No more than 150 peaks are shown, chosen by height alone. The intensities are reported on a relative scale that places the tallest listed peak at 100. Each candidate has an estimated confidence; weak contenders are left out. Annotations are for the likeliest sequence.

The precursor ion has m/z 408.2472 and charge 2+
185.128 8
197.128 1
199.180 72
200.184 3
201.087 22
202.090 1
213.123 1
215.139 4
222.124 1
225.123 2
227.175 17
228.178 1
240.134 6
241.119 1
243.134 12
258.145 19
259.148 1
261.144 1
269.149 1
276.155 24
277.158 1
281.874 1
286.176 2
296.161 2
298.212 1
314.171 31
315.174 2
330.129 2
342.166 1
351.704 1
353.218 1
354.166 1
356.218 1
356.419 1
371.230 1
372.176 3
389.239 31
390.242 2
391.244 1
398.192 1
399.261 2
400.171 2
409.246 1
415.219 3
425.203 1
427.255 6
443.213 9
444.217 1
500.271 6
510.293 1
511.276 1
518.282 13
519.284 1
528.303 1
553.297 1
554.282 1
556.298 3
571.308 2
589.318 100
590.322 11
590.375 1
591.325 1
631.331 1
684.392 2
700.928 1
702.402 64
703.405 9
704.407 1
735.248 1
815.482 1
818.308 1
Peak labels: 185.128 internal LA, 199.180 a2, 200.184 a2 iso1, 201.087 internal AE, 202.090 internal AE iso1, 215.139 internal EL-CO, 225.123 internal EL-H2O, 227.175 b2, 228.178 b2 iso1, 243.134 internal EL, 258.145 y2-H2O, 259.148 y2-H2O iso1, 276.155 y2, 277.158 y2 iso1, 296.161 internal LAE-H2O, 298.212 b3, 314.171 internal LAE, 315.174 internal LAE iso1, 351.704 y6++, 354.166 internal ELE-H2O, 371.230 y3-H2O, 372.176 internal ELE, 389.239 y3, 390.242 y3 iso1, 391.244 y3 iso2, 399.261 a4, 427.255 b4, 443.213 internal AELE, 444.217 internal AELE iso1, 500.271 y4-H2O, 518.282 y4, 519.284 y4 iso1, 571.308 y5-H2O, 589.318 y5, 590.322 y5 iso1, 591.325 y5 iso2, 684.392 y6-H2O, 702.402 y6, 703.405 y6 iso1, 704.407 y6 iso2, 815.482 precursor
Ranked matches: {"ILAELEK": "98%"}
Modifications: none
Calculated monoisotopic mass: 814.4800 Da
Mass error: -0.2 ppm
Intensity explained: 93%
Neutral mass: 814.480 Da

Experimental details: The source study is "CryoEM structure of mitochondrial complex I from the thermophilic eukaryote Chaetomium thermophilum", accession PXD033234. Organism: Thermochaetoides thermophila. Sample details: material: purified mitochondrial complex I. The peptides result from digestion with trypsin. Which instrument and fragmentation? Orbitrap Fusion Lumos and HCD.